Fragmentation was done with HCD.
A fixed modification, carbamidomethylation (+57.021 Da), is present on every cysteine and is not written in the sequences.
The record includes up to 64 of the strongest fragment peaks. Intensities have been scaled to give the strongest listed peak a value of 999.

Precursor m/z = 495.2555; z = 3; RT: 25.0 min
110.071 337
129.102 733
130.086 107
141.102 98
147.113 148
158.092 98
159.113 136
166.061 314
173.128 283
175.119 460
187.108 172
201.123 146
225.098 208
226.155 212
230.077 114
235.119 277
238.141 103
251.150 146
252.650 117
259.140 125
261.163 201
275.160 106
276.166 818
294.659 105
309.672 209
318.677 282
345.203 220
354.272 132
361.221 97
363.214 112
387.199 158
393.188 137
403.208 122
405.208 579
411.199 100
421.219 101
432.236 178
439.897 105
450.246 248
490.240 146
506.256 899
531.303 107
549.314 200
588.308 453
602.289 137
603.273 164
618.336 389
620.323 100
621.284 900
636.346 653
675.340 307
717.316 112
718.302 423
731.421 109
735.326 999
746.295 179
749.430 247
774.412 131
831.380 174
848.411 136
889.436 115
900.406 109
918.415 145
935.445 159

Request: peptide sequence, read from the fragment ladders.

Charge 3+ and m/z 495.2555 put the neutral mass of the precursor at 1482.745 Da.

The y-ion series, read from the C-terminus, with a start of 19.018 (water plus a proton):
y1 175.119: +156.101 = R
y2 276.166: +101.047 = T
y3 405.208: +129.042 = E
y4 506.256: +101.048 = T
y5 621.284: +115.028 = D
y6 735.326: +114.042 = N
y7 848.411: +113.085 = L/I
y8 935.445: +87.034 = S
How far from the last y ion to MH+? 548.31 = an unassigned stretch

Take a proton (1.007) as the start and read the b series from the N-terminus:
b2 226.155: +225.148 = maybe K + P; order not shown
b3 363.214: +137.059 = H
b4 450.246: +87.032 = S
b5 549.314: +99.068 = V
b6 636.346: +87.032 = S
b7 749.430: +113.084 = L/I

The steps fix <225.148>HSVSLNDTETR, where a mass stands for residues that they leave open. Any L could be I.

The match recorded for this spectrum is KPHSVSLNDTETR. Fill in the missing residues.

KP accounts for the 225.148 gap (calc. 225.148).
Whole peptide: calculated 1482.743 Da, measured 1482.745.

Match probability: 99%
Ions assigned: {"imm H": 110.071, "y1-NH3": 158.092, "int(SV-CO)": 159.113, "int(SL-CO)": 173.128, "y1": 175.119, "int(SV)": 187.108, "int(SL)": 201.123, "int(HS)": 225.098, "b2": 226.155, "int(ND)": 230.077, "int(PH)": 235.119, "y2-NH3": 259.140, "b5²⁺": 275.160, "y2": 276.166, "b6-H2O²⁺": 309.672, "b6²⁺": 318.677, "b3-H2O": 345.203, "b3": 363.214, "y3-H2O": 387.199, "y3": 405.208, "int(HSVS)": 411.199, "int(PHSV)": 421.219, "b8²⁺": 432.236, "b4": 450.246, "y4": 506.256, "b5-H2O": 531.303, "b5": 549.314, "y5-H2O": 603.273, "b6-H2O": 618.336, "y5": 621.284, "b6": 636.346, "y6-H2O": 717.316, "y6-NH3": 718.302, "b7-H2O": 731.421, "y6": 735.326, "b7": 749.430, "y7-NH3": 831.380, "y7": 848.411, "y8-NH3": 918.415, "y8": 935.445}